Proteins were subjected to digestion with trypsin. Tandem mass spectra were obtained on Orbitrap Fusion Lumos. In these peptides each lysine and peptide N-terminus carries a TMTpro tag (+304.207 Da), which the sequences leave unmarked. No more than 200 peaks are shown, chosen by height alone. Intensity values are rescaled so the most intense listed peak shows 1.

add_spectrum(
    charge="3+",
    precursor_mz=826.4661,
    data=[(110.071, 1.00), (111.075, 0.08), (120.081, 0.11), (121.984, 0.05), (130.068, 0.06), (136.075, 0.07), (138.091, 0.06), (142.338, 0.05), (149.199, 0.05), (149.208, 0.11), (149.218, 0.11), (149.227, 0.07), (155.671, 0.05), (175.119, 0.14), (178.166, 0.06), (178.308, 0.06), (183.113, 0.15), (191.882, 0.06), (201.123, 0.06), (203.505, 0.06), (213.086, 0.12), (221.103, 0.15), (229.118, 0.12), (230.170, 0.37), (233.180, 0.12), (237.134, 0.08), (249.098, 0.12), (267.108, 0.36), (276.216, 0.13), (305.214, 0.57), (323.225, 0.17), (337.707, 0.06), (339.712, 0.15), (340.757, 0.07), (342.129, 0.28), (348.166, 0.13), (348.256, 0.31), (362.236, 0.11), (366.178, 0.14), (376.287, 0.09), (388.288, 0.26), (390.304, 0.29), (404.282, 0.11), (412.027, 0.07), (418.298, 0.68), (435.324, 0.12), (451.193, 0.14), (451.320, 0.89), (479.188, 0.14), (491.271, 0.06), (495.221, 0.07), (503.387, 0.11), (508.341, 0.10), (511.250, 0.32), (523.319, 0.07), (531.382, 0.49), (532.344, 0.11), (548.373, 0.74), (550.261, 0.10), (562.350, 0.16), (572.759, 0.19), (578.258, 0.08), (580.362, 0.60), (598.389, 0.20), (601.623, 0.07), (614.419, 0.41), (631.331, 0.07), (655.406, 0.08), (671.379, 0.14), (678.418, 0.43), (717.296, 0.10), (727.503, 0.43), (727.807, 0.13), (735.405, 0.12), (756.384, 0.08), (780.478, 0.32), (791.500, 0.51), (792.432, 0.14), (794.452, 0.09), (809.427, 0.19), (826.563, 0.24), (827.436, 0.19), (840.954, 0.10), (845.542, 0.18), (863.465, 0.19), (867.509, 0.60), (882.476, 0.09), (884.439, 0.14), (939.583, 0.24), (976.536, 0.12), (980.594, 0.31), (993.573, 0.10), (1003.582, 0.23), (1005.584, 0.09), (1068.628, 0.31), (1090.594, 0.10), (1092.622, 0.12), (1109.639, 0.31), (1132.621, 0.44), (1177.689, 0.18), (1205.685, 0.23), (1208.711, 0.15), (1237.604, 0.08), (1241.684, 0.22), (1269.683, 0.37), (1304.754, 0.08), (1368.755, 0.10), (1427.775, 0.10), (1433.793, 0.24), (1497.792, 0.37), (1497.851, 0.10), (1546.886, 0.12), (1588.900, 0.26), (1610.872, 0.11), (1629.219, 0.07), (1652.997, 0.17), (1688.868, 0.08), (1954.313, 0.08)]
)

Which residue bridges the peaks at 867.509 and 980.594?
Observed 113.085, residue mass 113.084, matched to leucine or isoleucine (L/I).

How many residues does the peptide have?
16 residues in total.

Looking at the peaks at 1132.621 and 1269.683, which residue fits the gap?
Between the peaks lies a gap of 137.062, matching histidine (H), for which the residue mass is 137.059.

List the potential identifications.
IIM(+15.99)LPDEHVELSTVEK
Probability: 0.99
Lower-ranked matches: none in contention

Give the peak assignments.
y1 at 451.320 | y2 at 580.362 | y4 at 780.478 | y5 at 867.509 | y6 at 980.594 | y7 at 1109.639 | y8 at 1208.711 | b1 at 418.298 | b2 at 531.382 | b3 at 678.418 | b4 at 791.500 | b6 at 1003.582 | b7 at 1132.621 | b8 at 1269.683 | b9 at 1368.755 | b10 at 1497.792 | b11 at 1610.872 | y2-H2O at 562.350 | b3-CH4SO at 614.419 | b4-CH4SO at 727.503 | b6-CH4SO at 939.583 | b7-CH4SO at 1068.628 | b8-CH4SO at 1205.685 | b9-CH4SO at 1304.754 | b10-CH4SO at 1433.793 | b11-CH4SO at 1546.886 | a1 at 390.304 | a2 at 503.387 | a8 at 1241.684 | int LS-H2O at 183.113 | int LS at 201.123 | int PD at 213.086 | int VE at 229.118 | int HV at 237.134 | int EH-H2O at 249.098 | int EH at 267.108 | int PDE at 342.129 | int EHV-H2O at 348.166 | int EHV at 366.178 | int PDEH at 479.188 | int EHVE at 495.221 | int PDEHV at 578.258 | imm(H) at 110.071 | tag ion at 305.214 | imm(H) iso1 at 111.075

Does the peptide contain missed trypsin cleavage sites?
Zero.